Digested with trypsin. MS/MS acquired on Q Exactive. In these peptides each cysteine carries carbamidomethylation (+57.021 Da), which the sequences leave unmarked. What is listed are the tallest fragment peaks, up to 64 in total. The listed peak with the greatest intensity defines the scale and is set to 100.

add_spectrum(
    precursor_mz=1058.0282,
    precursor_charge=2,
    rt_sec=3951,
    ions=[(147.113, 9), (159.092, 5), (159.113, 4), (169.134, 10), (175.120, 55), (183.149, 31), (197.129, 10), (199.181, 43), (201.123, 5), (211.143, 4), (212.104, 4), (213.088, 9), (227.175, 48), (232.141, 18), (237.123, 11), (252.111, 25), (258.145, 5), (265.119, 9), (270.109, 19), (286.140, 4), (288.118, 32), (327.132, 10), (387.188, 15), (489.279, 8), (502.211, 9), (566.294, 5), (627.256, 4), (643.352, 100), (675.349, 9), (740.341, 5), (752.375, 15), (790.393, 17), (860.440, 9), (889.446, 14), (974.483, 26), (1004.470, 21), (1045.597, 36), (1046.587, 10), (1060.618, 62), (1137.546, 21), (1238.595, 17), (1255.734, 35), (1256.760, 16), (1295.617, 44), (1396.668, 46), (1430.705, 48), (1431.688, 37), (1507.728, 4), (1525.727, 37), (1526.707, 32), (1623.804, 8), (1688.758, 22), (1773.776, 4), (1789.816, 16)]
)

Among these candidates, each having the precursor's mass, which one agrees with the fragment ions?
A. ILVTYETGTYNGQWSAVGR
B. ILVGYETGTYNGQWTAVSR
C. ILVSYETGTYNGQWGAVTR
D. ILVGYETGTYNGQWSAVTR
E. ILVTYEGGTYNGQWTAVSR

Which one? A, ILVTYETGTYNGQWSAVGR. Matched fragment ions of the b and y series: 12 for A, 4 for B, 3 for C, 4 for D and 6 for E.

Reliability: high
Ion assignments: 159.09 = imm(W), 175.12 = y1, 199.18 = a2, 227.18 = b2, 232.14 = y2, 258.15 = SAV internal, 270.11 = ETG-H2O internal, 288.12 = ETG internal, 489.28 = y5, 860.44 = y8, 974.48 = y9, 1137.55 = y10, 1238.60 = y11, 1295.62 = y12, 1396.67 = y13, 1688.76 = y15, 1789.82 = y16